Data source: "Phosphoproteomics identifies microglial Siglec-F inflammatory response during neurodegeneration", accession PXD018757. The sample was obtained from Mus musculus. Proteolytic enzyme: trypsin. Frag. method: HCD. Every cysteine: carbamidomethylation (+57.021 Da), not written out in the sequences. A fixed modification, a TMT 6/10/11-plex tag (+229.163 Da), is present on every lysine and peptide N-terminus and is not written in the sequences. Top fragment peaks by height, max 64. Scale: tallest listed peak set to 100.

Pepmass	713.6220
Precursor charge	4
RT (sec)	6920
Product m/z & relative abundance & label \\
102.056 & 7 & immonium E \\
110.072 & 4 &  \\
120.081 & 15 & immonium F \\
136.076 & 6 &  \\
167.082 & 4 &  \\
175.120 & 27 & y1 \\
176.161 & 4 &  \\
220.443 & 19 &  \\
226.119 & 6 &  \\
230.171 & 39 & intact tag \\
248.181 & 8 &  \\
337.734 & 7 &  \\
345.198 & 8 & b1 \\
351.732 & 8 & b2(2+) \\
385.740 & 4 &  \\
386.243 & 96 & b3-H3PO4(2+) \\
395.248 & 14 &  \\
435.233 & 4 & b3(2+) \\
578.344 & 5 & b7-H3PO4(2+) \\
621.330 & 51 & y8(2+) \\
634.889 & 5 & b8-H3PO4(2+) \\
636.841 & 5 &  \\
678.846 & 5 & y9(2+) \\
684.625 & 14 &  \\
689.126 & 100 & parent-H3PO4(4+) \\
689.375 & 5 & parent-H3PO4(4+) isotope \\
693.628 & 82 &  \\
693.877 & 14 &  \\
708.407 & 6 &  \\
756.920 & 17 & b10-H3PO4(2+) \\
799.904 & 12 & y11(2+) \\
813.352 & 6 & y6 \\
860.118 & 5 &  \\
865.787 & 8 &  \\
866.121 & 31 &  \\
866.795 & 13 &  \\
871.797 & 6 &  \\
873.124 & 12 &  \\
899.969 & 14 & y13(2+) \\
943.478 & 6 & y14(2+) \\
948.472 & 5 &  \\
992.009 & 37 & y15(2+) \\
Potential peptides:
  DKS(+79.97)PSSLLEDAKETCFTR, 0.98
Molecular formula: C111[13C]12H203N27[15N]3O42PS | Theoretical neutral mass: 2850.4443 Da | Backbone bonds with an ion: 10 of 17 | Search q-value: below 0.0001 | Species: Mus musculus | Order not shown by the fragments: S6-L7, L8-E9, A11-K12, E13-T17